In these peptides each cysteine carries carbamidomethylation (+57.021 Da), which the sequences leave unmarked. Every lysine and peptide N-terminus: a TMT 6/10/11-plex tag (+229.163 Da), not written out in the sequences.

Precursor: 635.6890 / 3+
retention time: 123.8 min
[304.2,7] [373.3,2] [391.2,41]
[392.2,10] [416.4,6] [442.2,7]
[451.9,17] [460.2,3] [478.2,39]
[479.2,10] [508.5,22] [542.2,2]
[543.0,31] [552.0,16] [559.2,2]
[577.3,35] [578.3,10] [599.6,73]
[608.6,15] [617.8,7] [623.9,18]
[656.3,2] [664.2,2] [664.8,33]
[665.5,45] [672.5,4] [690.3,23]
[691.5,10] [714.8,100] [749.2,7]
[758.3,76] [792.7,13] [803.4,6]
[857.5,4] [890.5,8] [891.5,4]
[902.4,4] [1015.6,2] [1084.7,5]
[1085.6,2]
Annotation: 304.2 -> y2; 373.3 -> y3-H2O; 391.2 -> y3; 392.2 -> y3 isotope; 451.9 -> b7^2; 460.2 -> y4-H2O; 478.2 -> y4; 479.2 -> y4 isotope; 508.5 -> b8^2; 543.0 -> b9-H2O^2; 552.0 -> b9^2; 559.2 -> y5-H2O; 577.3 -> y5; 578.3 -> y5 isotope; 599.6 -> b10-H2O^2; 608.6 -> b10^2; 664.8 -> b11^2; 690.3 -> y6; 691.5 -> y6 isotope; 714.8 -> b12^2; 758.3 -> b13^2; 792.7 -> b14-H2O^2; 803.4 -> y7; 890.5 -> y8; 891.5 -> y8 isotope; 902.4 -> b7; 1015.6 -> b8; 1084.7 -> b9-H2O; 1085.6 -> b9-H2O isotope
Proposed peptide: VTSGQEALSLLVSSER, 0.99
PTMs: only the fixed ones | Precursor error: +1.8 ppm | Cleavages seen: 8 of 15 | Protein: Cell division cycle protein 123 (PAPYR_4889, A0ABQ8UIP7) | Organism: Paratrimastix pyriformis | Neutral mass: 1904.045 Da | Stretches of unproven order: V1-A7, E15-R16

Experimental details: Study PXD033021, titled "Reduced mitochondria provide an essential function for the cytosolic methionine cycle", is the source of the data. In terms of species, the sample is from Paratrimastix pyriformis. The sample: material: cells; tmt channels: differential centrifugation subcellular fractions (LOPIT). Protein digestion was performed with trypsin. The instrument was Orbitrap Fusion, and the fragmentation method was CID. Low-resolution MS/MS; allow 0.5 m/z on fragment masses.